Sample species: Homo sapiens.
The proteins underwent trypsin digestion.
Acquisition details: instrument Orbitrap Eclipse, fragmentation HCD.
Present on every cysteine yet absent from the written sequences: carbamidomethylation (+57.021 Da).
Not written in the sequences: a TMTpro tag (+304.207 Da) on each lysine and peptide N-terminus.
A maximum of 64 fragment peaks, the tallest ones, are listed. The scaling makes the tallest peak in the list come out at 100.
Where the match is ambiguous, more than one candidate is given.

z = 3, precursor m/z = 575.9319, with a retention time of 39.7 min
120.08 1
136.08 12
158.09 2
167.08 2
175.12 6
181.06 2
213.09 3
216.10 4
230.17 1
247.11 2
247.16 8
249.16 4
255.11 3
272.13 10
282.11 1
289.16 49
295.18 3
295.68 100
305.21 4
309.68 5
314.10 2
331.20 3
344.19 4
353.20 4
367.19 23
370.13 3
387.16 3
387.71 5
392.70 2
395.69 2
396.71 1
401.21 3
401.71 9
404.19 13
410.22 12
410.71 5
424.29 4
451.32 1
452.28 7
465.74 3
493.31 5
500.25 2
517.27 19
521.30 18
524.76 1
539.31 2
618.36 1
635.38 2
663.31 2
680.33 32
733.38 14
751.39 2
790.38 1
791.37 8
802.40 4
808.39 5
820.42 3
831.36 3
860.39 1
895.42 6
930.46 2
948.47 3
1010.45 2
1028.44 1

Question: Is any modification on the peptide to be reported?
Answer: Yes, this peptide has phosphorylation on S2.

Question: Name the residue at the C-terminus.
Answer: Residue: arginine (R).

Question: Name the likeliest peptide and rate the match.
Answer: FS(ph)PDSQYIDNR (0.99)

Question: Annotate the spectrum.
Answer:
- 120.08: Imm-F
- 136.08: Imm-Y
- 158.09: y1-NH3
- 175.12: y1
- 213.09: int(PD)
- 216.10: int(SQ)
- 272.13: y2-NH3
- 289.16: y2
- 305.21: intact tag
- 387.16: y3-NH3
- 395.69: y6-H2O²⁺
- 404.19: y3
- 424.29: a1
- 452.28: b1
- 500.25: y4-NH3
- 517.27: y4
- 521.30: b2-H3PO4
- 618.36: b3-H3PO4
- 663.31: y5-NH3
- 680.33: y5
- 733.38: b4-H3PO4
- 790.38: y6-H2O
- 791.37: y6-NH3
- 808.39: y6
- 820.42: b5-H3PO4
- 831.36: b4
- 895.42: y7
- 948.47: b6-H3PO4
- 1010.45: y8
- 1028.44: b6-H2O

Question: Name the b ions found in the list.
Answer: b1 and b4.